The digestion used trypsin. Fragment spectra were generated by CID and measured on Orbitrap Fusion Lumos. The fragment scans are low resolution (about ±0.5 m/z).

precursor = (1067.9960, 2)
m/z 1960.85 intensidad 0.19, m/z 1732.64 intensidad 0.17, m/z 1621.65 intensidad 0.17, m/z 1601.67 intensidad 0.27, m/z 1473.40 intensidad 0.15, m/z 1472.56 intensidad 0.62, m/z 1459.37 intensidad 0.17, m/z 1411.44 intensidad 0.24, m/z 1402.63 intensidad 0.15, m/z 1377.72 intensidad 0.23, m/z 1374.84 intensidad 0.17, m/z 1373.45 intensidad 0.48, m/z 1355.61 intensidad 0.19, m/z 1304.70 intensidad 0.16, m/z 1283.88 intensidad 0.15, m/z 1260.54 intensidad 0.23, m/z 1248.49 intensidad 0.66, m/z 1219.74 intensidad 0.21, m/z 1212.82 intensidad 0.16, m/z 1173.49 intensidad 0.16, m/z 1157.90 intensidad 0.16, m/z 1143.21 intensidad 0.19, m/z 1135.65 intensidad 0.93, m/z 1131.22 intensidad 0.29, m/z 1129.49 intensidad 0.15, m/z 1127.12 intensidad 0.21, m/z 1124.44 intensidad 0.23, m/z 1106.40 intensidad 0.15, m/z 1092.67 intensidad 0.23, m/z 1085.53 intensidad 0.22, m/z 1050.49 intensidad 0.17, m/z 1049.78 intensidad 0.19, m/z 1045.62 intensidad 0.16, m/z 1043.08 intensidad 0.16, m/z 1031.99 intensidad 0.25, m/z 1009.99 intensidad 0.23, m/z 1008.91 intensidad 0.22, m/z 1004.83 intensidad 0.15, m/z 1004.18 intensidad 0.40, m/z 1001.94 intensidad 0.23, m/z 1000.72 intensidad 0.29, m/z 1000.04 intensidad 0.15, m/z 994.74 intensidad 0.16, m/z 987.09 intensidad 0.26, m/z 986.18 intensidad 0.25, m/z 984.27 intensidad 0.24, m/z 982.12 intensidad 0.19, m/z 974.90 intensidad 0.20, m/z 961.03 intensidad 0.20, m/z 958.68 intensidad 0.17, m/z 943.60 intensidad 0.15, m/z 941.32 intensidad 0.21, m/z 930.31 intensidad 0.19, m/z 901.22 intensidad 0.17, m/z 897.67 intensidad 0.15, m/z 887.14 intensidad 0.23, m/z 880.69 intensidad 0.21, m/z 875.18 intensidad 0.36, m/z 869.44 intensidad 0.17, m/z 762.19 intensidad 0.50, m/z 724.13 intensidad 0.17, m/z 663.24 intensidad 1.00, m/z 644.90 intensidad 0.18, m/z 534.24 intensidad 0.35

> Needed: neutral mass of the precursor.
Evaluating 2 × (m/z − 1.00728) gives 2133.977 Da.

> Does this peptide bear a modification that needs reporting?
Nope.

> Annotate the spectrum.
y4 534.24
y5 663.24
y6 762.19
y7 875.18
b8 887.14
y16++ 974.90
y8 1004.18
b10 1131.22
y9 1135.65
y10 1248.49
b11 1260.54
b12-H2O 1355.61
b12 1373.45
y11 1377.72
b13 1472.56
b13 M+1 1473.40
b14 1601.67
y13 1621.65
b15 1732.64
b17 1960.85

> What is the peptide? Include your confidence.
ADLVDDEELMELVEMEVR (prob. 99%)

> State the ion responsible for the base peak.
Assignment for m/z 663.24: y5, i.e. the last 5 residues (EMEVR), charge 1+.

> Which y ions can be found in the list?
y4, y5, y6, y7, y8, y9, y10, y11, y13 and y16.